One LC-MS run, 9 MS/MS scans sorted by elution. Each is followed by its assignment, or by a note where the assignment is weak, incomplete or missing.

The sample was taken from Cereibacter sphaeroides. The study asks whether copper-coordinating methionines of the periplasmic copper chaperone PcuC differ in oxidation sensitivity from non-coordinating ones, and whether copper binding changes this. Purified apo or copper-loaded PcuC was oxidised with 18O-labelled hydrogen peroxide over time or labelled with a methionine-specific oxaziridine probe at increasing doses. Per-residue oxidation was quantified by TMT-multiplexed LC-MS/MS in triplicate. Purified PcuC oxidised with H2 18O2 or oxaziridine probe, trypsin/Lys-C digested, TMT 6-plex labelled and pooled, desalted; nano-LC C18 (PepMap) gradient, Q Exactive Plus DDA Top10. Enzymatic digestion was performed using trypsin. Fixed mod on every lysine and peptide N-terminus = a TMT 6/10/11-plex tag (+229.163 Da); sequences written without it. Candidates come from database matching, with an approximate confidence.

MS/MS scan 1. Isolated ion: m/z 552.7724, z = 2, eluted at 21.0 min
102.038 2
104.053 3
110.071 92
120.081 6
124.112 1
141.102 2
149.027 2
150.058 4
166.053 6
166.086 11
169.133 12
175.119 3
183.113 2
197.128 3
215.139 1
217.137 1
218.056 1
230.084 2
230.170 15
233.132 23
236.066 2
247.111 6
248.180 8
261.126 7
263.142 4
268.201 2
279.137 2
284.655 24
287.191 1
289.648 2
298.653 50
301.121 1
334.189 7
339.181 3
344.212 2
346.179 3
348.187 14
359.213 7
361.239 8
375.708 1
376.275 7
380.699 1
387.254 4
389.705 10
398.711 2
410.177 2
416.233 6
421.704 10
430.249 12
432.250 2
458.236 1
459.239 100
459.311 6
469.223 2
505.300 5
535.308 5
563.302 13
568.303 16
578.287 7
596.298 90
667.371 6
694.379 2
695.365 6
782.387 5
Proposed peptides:
- GGDHVM(+15.99)LM, fairly high
- GGDHVMLM(+15.99), very low
These differ only in where the modification sits.
Theoretical neutral mass: 1103.5306 Da; From protein: Copper chaperone PCu(A)C (D1114_16400, A0AAX1UHT2); Species: Cereibacter sphaeroides
Labelled peaks (best match):
104.053	imm. M
110.071	imm. H
150.058	y1
230.170	cleaved tag
233.132	internal M(+15.99)L-CO
247.111	internal VM(+15.99)
261.126	internal M(+15.99)L
263.142	y2
287.191	b1
289.648	b4-H2O^2+
298.653	b4^2+
339.181	b5-H2O^2+
344.212	b2
346.179	y3-CH4SO
348.187	b5^2+
410.177	y3
421.704	b6^2+
459.239	b3
568.303	a4
578.287	b4-H2O
596.298	b4
667.371	a5
695.365	b5

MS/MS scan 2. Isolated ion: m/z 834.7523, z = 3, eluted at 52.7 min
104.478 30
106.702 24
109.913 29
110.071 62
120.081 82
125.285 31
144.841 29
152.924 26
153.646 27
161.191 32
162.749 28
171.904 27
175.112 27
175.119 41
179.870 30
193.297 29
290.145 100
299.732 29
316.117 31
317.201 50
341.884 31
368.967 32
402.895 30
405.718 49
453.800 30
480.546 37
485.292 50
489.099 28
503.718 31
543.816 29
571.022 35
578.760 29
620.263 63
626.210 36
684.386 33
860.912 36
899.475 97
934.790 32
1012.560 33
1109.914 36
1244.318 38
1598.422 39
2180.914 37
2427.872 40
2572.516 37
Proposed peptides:
- SPAAQSGAIFMVIENHGASDDR, fairly high
Theoretical neutral mass: 2501.2172 Da; From protein: Copper chaperone PCu(A)C (D1114_16400, A0AAX1UHT2); Species: Cereibacter sphaeroides
Labelled peaks:
110.071	imm. H
120.081	imm. F
175.119	y1
290.145	y2
317.201	b1
485.292	b3
620.263	y6
684.386	b5
899.475	b8
1012.560	b9

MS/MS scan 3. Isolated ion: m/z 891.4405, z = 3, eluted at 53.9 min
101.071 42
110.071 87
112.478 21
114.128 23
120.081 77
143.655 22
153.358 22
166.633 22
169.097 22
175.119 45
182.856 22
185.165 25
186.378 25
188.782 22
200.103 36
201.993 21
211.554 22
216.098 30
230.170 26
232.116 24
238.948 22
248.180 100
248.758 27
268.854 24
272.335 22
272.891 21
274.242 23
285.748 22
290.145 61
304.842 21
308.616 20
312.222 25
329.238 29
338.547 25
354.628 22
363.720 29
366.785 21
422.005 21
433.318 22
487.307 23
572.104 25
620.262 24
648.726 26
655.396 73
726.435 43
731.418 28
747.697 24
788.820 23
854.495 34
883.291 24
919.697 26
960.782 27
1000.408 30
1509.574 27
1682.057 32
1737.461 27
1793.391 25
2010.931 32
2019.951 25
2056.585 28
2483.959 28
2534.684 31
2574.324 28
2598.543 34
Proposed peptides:
- VASPAAQSGAIFMVIENHGASDDR, fairly high
Theoretical neutral mass: 2671.3227 Da; From protein: Copper chaperone PCu(A)C (D1114_16400, A0AAX1UHT2); Species: Cereibacter sphaeroides
Labelled peaks:
101.071	imm. Q
110.071	imm. H
120.081	imm. F
175.119	y1
216.098	internal SGA
230.170	cleaved tag
290.145	y2
329.238	b1
487.307	b3
620.262	y6
655.396	b5
726.435	b6
854.495	b7
1000.408	y9

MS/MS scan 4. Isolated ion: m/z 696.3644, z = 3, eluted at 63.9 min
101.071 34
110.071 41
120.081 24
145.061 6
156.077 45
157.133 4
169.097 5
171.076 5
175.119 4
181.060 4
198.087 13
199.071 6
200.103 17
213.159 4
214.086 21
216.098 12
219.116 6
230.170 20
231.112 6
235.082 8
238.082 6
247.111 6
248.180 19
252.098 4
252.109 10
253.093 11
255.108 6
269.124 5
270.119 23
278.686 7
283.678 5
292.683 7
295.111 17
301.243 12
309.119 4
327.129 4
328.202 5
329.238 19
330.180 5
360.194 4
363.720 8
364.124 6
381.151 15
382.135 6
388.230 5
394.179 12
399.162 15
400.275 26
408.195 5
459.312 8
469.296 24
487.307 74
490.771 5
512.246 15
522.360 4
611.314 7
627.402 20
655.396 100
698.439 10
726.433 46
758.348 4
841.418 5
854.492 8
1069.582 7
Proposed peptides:
- VASPAAQSGAIFM(+15.99)VIENH, high
Theoretical neutral mass: 2086.0720 Da; From protein: Copper chaperone PCu(A)C (D1114_16400, A0AAX1UHT2); Species: Cereibacter sphaeroides
Labelled peaks:
101.071	imm. Q
110.071	imm. H
120.081	imm. F
145.061	internal SG
156.077	y1
169.097	internal PA
198.087	internal QS-H2O
200.103	internal AQ
213.159	internal VI
216.098	internal QS
219.116	internal M(+15.99)V-CO
230.170	cleaved tag
247.111	internal M(+15.99)V
252.109	y2-H2O
253.093	y2-NH3
270.119	y2
295.111	internal FM(+15.99)
301.243	a1
329.238	b1
360.194	internal M(+15.99)VI
381.151	y3-H2O
382.135	y3-NH3
394.179	internal FM(+15.99)V
399.162	y3
400.275	b2
408.195	internal IFM(+15.99)
459.312	a3
469.296	b3-H2O
487.307	b3
512.246	y4
611.314	y5
627.402	a5
655.396	b5
698.439	a6
726.433	b6
758.348	y6
841.418	y7-CH4SO
854.492	b7
1069.582	b10

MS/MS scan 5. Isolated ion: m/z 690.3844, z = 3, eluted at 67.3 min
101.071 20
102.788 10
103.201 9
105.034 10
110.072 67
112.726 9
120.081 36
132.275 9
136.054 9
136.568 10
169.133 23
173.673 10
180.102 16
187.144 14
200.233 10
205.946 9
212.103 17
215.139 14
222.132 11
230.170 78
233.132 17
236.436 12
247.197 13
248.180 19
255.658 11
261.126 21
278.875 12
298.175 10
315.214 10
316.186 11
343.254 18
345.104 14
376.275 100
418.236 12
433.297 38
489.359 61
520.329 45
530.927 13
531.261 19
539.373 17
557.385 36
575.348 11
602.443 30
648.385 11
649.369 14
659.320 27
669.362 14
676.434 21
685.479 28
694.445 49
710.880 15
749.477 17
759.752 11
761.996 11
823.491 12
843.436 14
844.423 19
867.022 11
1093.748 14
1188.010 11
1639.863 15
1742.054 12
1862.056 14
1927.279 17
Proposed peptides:
- EGDEIALTLTFESGK selected as M+1, fairly high
Theoretical neutral mass: 2067.1141 Da; From protein: Copper chaperone PCu(A)C (D1114_16400, A0AAX1UHT2); Species: Cereibacter sphaeroides
Labelled peaks:
120.081	imm. F
230.170	cleaved tag
316.186	y4-H2O^2+
376.275	y1
433.297	y2
520.329	y3
531.261	b3
649.369	y4
844.423	b6

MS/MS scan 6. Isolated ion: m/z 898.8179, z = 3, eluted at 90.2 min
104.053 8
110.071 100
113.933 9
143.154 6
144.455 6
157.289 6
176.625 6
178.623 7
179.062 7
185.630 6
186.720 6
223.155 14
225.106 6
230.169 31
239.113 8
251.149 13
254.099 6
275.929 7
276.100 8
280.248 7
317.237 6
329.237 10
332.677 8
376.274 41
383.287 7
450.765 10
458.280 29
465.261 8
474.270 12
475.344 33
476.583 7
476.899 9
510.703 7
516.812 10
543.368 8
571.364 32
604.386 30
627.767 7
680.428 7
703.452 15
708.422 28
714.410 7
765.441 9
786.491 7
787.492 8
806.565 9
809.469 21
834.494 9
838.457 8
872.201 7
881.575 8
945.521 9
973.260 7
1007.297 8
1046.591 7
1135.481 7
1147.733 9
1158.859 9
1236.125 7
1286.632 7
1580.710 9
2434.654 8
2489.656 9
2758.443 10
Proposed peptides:
- VELHTHLAGQ(+0.98)DGIMQMVEVK, low
- VELHTHLAGQDGIMQMVEVK selected as M+1, very low
- VELHTHLAGQDGIMQ(+0.98)MVEVK, very low
The extra dalton could be deamidation or an isotope peak.
From protein: Copper chaperone PCu(A)C (D1114_16400, A0AAX1UHT2); Species: Cereibacter sphaeroides
Labelled peaks (best match):
104.053	imm. M
110.071	imm. H
223.155	internal LH-CO
230.169	cleaved tag
239.113	internal HT
251.149	internal LH
329.237	b1
376.274	y1
458.280	b2
475.344	y2
543.368	a3
571.364	b3
604.386	y3
680.428	a4
703.452	y4
708.422	b4
809.469	b5
834.494	y5
945.521	y6-NH3

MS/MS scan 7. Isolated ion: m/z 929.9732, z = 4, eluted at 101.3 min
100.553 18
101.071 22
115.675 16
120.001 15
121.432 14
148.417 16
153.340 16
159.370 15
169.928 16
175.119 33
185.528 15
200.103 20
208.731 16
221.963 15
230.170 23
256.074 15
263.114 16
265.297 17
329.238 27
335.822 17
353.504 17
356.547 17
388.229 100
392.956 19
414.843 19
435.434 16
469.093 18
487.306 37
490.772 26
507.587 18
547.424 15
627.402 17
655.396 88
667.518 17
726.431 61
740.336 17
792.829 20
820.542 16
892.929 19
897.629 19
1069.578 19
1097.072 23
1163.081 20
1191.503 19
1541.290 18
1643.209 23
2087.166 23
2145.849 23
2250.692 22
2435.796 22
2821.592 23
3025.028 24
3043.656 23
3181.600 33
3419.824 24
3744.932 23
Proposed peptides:
- VASPAAQSGAIFM(+15.99)VIENHGASDDRLVSAATDAAAR selected as M+2, low
Labelled peaks:
101.071	imm. Q
175.119	y1
230.170	cleaved tag
329.238	b1
388.229	y4
487.306	b3
627.402	a5
655.396	b5
726.431	b6
1069.578	b10

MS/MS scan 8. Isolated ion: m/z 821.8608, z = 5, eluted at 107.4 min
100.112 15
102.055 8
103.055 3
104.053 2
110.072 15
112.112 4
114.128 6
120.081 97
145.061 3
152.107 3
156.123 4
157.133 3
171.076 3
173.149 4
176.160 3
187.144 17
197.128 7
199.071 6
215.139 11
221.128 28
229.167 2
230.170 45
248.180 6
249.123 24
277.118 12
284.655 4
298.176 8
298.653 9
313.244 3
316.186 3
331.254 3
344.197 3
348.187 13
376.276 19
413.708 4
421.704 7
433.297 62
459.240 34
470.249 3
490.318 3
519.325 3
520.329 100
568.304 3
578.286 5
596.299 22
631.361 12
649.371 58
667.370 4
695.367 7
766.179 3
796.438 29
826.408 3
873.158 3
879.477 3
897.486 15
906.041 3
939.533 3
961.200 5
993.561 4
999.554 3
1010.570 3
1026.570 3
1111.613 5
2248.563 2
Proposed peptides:
- GGDHVMLMGLTKPLKEGDEIALTLTFESGK selected as M+1, fairly high
Theoretical neutral mass: 4103.2822 Da; From protein: Copper chaperone PCu(A)C (RSP_2017, Q3J4W6); Species: Cereibacter sphaeroides
Labelled peaks:
102.055	imm. E
104.053	imm. M
110.072	imm. H
120.081	imm. F
145.061	internal SG
187.144	internal LT-CO
197.128	internal LT-H2O
215.139	internal LT
221.128	internal TF-CO
230.170	cleaved tag
249.123	internal TF
277.118	internal FE
298.653	b4^2+
316.186	y4-H2O^2+
344.197	internal VML
348.187	b5^2+
376.276	y1
413.708	b6^2+
433.297	y2
459.240	b3
470.249	b7^2+
520.329	y3
568.304	a4
578.286	b4-H2O
596.299	b4
631.361	y4-H2O
649.371	y4
667.370	a5
695.367	b5
796.438	y5
826.408	b6
879.477	y6-H2O
897.486	y6
1010.570	y7
1111.613	y8

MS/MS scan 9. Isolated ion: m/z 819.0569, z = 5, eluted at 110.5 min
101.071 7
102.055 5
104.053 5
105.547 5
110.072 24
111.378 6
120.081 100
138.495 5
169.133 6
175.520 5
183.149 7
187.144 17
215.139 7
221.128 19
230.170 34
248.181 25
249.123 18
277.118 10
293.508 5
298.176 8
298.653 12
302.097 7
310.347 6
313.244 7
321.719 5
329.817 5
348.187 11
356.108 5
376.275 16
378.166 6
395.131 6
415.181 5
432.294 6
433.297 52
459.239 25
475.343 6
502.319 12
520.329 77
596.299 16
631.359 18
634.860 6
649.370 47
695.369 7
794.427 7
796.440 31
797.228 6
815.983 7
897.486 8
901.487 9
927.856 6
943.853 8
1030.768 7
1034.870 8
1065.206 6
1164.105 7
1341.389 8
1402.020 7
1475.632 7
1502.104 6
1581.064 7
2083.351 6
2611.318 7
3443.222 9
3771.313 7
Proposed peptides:
- GGDHVMLM(+15.99)GLAKPLKEGDEIALTLTFESGK selected as M+1, low
- GGDHVM(+15.99)LMGLAKPLKEGDEIALTLTFESGK selected as M+1, low
These differ only in where the modification sits.
From protein: Copper chaperone PCu(A)C (D1114_16400, A0AAX1UHT2); Species: Cereibacter sphaeroides
Labelled peaks (best match):
102.055	imm. E
104.053	imm. M
110.072	imm. H
120.081	imm. F
187.144	internal LT-CO
215.139	internal LT
221.128	internal TF-CO
230.170	cleaved tag
249.123	internal TF
277.118	internal FE
298.653	b4^2+
302.097	internal EGD
348.187	b5^2+
376.275	y1
378.166	internal TFE
415.181	internal GDEI
433.297	y2
459.239	b3
502.319	y3-H2O
520.329	y3
596.299	b4
631.359	y4-H2O
649.370	y4
695.369	b5
796.440	y5
897.486	y6